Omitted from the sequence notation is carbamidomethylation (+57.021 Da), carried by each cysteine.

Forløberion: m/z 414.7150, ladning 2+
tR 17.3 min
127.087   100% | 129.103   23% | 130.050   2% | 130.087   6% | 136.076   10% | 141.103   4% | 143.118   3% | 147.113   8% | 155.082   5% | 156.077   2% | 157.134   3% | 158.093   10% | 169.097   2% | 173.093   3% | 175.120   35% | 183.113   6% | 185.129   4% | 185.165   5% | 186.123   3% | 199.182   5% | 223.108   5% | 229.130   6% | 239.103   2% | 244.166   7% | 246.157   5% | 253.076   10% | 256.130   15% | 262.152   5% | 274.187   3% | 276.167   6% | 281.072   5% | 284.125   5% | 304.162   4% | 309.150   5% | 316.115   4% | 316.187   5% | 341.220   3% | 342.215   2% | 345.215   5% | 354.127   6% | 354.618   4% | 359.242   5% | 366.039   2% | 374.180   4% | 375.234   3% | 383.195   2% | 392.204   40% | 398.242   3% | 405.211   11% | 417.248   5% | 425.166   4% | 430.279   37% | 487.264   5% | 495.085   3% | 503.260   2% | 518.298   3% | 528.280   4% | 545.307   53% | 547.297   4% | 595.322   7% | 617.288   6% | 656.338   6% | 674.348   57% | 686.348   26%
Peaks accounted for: {"175.12": "y1 +R", "246.16": "y2 +A", "359.24": "y3 +L", "430.28": "y4 +A", "545.31": "y5 +D", "674.35": "y6 +E", "155.08": "b2 +GP", "284.13": "b3 +E", "158.09": "y1-NH3", "229.13": "y2-NH3", "342.22": "y3-NH3", "528.28": "y5-NH3", "656.34": "y6-H2O", "127.09": "a2", "256.13": "a3", "157.13": "int AL-CO", "185.13": "int AL", "316.12": "int EDA"}
First choice: GPEDALAR
Confidence in the match: secure, 99%
Mods: none
Chemical formula: C34H57N11O13
Precursor error: +2.1 ppm
Explained intensity: 55%
Bonds covered: 6 of 7
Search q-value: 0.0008
Protein's organism: Homo sapiens
Specificity: one end was not made by the enzyme

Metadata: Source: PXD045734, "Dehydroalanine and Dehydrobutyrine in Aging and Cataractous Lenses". Sampled organism(s): Homo sapiens. Lens regions homogenized and split into water-soluble, urea-soluble and urea-insoluble fractions; reduced, alkylated, trypsin-digested, STAGE-tip cleaned; nanoLC C18 90-min gradient, Q Exactive Plus, data-dependent HCD MS/MS. For digestion, trypsin was used. The technique used to fragment the peptides was HCD.